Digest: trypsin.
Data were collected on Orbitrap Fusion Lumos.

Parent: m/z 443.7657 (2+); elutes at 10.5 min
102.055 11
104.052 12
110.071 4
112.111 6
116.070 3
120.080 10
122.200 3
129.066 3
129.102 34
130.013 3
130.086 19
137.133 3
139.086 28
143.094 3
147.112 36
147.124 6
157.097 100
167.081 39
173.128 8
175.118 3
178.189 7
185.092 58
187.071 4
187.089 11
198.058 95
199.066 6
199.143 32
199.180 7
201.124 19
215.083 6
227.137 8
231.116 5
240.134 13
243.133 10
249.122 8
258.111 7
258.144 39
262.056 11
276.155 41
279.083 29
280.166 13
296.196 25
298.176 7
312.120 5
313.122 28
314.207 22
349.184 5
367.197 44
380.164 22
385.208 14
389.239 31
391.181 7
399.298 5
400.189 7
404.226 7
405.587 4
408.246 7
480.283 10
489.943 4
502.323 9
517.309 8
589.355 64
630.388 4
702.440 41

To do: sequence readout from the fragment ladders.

The precursor is at m/z 443.7657, its charge is 2+, and its neutral mass is 885.517 Da.

y series, C-terminal residue first, counted from water plus a proton (19.018):
y1 147.112: +128.094 = K
y2 276.155: +129.043 = E
y3 389.239: +113.084 = L/I
y4 502.323: +113.084 = L/I
y5 589.355: +87.032 = S
MH+ exceeds the last y ion by 297.17, corresponding to residues left unassigned

We read the b series from the N-terminus, starting from a proton (1.007):
b2 201.124: +200.117 = a gap, perhaps L/I + S, or T + V
b3 298.176: +97.052 = P
b4 385.208: +87.032 = S

Partial sequence: <gap 200.117>PSLLEK. I and L are not distinguished.

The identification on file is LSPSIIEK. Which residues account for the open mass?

LS accounts for the 200.117 gap (calc. 200.116).
Calculated mass 885.517 Da; observed 885.517 Da.

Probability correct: 0.99
Fragment ions:
147.112  y1+
276.155  y2+
389.239  y3+
502.323  y4+
589.355  y5+
201.124  b2+
298.176  b3+
385.208  b4+
129.102  y1-H2O+
130.086  y1-NH3+
258.144  y2-H2O+
280.166  b3-H2O+
367.197  b4-H2O+
480.283  b5-H2O+
173.128  a2+
296.196  SII-H2O internal
314.207  SII internal
102.055  E immonium